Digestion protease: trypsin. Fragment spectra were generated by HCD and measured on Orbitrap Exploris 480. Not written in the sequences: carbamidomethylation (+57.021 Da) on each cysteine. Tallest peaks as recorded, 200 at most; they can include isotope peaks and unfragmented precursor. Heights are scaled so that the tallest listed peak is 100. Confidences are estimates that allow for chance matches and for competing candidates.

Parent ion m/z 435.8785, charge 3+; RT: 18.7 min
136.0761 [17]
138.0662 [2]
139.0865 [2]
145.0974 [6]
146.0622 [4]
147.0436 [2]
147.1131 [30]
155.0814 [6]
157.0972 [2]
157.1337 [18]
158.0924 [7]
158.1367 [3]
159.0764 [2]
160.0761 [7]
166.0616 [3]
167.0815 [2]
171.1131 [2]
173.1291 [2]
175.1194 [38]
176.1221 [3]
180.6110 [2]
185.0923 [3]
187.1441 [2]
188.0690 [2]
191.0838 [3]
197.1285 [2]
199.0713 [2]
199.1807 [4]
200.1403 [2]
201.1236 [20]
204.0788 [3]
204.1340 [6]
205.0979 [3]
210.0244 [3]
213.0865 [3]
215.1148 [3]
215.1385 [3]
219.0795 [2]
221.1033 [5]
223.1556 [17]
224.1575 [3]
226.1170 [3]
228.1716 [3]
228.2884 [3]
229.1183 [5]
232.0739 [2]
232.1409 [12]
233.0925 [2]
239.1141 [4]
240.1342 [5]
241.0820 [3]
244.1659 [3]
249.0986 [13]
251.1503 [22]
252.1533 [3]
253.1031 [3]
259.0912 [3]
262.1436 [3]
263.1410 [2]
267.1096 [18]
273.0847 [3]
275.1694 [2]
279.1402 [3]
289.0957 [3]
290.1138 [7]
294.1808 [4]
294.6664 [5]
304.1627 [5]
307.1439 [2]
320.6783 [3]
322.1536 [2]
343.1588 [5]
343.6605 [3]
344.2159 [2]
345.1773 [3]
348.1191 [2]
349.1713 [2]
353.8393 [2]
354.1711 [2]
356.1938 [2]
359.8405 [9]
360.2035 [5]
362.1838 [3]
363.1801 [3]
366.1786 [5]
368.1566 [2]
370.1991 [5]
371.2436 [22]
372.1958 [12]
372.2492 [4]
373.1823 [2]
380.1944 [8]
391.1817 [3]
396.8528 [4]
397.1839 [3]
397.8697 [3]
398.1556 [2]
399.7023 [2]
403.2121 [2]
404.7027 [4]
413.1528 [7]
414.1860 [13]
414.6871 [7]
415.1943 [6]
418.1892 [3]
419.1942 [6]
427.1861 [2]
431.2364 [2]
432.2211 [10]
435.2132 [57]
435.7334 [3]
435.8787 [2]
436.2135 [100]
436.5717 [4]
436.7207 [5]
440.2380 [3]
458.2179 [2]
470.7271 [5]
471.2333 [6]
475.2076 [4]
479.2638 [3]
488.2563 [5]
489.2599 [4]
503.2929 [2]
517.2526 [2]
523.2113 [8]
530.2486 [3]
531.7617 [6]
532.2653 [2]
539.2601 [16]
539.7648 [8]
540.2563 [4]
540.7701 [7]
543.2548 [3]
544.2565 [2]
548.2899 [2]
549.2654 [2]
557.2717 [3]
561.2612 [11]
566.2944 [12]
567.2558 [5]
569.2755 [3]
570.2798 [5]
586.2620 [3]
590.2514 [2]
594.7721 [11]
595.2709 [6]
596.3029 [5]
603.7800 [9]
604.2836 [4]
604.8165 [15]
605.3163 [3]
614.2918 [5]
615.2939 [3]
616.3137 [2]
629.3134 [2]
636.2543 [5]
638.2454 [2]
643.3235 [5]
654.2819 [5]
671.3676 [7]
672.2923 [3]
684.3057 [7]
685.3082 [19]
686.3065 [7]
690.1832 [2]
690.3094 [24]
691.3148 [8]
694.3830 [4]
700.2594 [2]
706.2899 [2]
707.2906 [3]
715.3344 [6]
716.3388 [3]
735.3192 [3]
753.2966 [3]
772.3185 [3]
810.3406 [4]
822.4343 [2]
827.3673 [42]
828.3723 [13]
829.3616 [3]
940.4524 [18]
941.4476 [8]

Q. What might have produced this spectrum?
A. VEHLHEEQER (secure)

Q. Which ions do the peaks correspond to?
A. y1 (175.1194), y2 (304.1627), y3 (432.2211), y4 (561.2612), y5 (690.3094), y6 (827.3673), y6^2 (414.1860), y7 (940.4524), y7^2 (470.7271), y8^2 (539.2601), y8^3 (359.8405), y9^2 (603.7800), b2 (229.1183), b3 (366.1786), b4 (479.2638), b4^2 (240.1342), b5 (616.3137), b6^2 (373.1823), y1-17 (158.0924), y4-18 (543.2548), y5-18 (672.2923), y6-17 (810.3406), y8-18^2 (530.2486), y9-18^2 (594.7721), a2 (201.1236), p^3 (435.8787), internal EHL-18 (362.1838), internal EHL (380.1944), internal EHLH (517.2526), y1 13C (176.1221), y6^2 13C (414.6871), y7^2 13C (471.2333), y8^2 13C (539.7648), y9-18^2 13C (595.2709), y9^2 13C (604.2836), y5 13C (691.3148), y6 13C (828.3723), y7 13C (941.4476)